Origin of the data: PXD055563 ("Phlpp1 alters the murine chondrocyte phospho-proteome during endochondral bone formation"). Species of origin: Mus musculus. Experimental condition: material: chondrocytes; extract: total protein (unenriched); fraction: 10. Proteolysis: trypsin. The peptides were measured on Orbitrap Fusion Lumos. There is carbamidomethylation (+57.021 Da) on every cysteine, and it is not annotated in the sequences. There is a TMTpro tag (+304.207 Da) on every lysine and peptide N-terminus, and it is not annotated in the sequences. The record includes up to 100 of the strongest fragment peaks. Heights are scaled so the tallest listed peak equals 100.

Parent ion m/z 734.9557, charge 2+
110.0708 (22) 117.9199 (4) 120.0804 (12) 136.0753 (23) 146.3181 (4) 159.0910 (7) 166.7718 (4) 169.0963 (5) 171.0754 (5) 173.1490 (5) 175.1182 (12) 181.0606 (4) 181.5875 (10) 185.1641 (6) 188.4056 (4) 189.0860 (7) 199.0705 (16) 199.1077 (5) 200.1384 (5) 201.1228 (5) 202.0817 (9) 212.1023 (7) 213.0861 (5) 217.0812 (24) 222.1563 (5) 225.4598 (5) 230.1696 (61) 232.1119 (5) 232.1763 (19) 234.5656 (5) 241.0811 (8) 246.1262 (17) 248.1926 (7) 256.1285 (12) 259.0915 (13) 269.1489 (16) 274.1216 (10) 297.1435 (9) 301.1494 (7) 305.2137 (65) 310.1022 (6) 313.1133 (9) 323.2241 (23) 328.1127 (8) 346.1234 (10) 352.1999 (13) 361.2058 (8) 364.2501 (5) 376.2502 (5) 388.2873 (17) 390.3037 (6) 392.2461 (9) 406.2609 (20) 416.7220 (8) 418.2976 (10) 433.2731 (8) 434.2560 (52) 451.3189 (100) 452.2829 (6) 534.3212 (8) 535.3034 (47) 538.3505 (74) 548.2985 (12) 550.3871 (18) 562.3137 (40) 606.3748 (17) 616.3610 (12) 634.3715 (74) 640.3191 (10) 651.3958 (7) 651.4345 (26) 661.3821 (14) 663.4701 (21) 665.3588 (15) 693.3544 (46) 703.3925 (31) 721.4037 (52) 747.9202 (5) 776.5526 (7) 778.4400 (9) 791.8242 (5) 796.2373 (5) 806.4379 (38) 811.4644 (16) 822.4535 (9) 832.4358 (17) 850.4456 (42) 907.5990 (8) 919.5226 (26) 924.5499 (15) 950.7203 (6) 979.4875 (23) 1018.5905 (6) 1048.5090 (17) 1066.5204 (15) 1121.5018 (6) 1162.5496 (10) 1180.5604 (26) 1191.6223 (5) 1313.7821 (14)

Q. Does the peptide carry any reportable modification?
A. No, none to report.

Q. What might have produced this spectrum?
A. EQMILVK
Match probability: 0.99

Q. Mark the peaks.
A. tag ion at 305.2137, a1 at 406.2609, b1 at 434.2560, y1 at 451.3189, a2 at 534.3212, y2 at 550.3871, b2 at 562.3137, y3 at 663.4701, a3 at 665.3588, b3 at 693.3544, y4 at 776.5526, a4 at 778.4400, b4 at 806.4379, y5 at 907.5990, b5 at 919.5226, b6 at 1018.5905
Likely also present: ETVSEESNVLCLSK (3+, m/z 735.06): b2 at 535.3034, y2 at 538.3505, b3 at 634.3715, y3 at 651.4345, b4 at 721.4037, y4 at 811.4644, b5 at 850.4456, y5 at 924.5499, b6 at 979.4875, b7 at 1066.5204, b8 at 1180.5604